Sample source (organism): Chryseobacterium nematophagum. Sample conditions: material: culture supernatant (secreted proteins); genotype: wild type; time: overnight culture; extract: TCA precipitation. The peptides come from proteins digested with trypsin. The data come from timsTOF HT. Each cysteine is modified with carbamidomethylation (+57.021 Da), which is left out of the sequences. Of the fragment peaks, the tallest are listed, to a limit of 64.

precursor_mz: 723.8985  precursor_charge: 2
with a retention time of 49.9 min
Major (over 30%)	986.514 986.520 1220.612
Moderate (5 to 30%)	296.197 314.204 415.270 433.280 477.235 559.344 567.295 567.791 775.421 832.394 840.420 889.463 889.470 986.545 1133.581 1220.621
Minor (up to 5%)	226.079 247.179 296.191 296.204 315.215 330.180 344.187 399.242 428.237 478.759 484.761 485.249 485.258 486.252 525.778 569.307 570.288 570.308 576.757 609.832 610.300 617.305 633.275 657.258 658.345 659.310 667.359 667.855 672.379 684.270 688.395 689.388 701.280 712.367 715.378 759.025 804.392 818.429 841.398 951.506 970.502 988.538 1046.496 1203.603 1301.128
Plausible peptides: {"IISFPNSEGILEK": "99%"}
Molecular formula: C66H107N15O21
Precursor error: +4.0 ppm
Intensity explained: 50%
Neutral mass: 1445.782 Da
Order taken from the database: G9-K13
Fragment assignments: 986.514: y9, 1220.612: y11, 775.421: y7, 559.344: y5, 1133.581: y10, 314.204: b3, 889.463: y8, 567.295: y10^2+, 296.197: b3-H2O, 1203.603: y11-NH3, 485.249: y9-NH3^2+, 672.379: b6, 688.395: y6, 658.345: y12-H2O^2+, 667.855: y12^2+ isotope, 484.761: y9-H2O^2+, 667.359: y12^2+, 715.378: prec-NH3^2+